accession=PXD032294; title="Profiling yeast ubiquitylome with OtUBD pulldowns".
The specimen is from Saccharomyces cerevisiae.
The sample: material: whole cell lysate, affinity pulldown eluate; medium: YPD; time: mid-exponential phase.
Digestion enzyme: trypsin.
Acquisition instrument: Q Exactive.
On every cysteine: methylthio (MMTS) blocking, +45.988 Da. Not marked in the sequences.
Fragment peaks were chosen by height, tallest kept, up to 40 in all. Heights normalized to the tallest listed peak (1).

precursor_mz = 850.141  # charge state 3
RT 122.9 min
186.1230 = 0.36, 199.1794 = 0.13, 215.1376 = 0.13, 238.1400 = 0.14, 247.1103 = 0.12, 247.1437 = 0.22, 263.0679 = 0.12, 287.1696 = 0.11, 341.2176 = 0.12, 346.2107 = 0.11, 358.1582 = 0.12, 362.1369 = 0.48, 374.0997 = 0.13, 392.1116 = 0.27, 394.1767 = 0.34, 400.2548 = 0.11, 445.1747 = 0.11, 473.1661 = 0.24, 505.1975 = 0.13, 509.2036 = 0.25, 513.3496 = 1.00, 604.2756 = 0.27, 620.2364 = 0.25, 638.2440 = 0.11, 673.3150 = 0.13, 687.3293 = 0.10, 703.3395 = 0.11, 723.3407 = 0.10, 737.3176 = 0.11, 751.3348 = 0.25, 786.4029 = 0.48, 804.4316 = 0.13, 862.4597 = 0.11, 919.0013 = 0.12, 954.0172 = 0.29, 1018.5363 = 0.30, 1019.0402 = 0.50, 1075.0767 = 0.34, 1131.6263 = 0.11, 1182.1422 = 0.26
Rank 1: GKTLLEAIDAIEQPSRPTDKPLR, probability 90%
Elemental formula: C111H190N32O36
Bonds covered: 6 of 22
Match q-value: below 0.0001
Species: Saccharomyces cerevisiae
Neutral mass: 2547.401 Da
Order not fixed by the main ion series: G1-K2, L5-E6, A7-D9, A10-D19, K20-R23
Ion assignments: 1019.0402 b19 2+ isotope, 186.1230 b2, 1075.0767 y19 2+, 1018.5363 b19 2+, 954.0172 y17 2+, 1182.1422 y21 2+, 804.4316 y14 2+, 400.2548 b4, 1131.6263 y20 2+, 287.1696 b3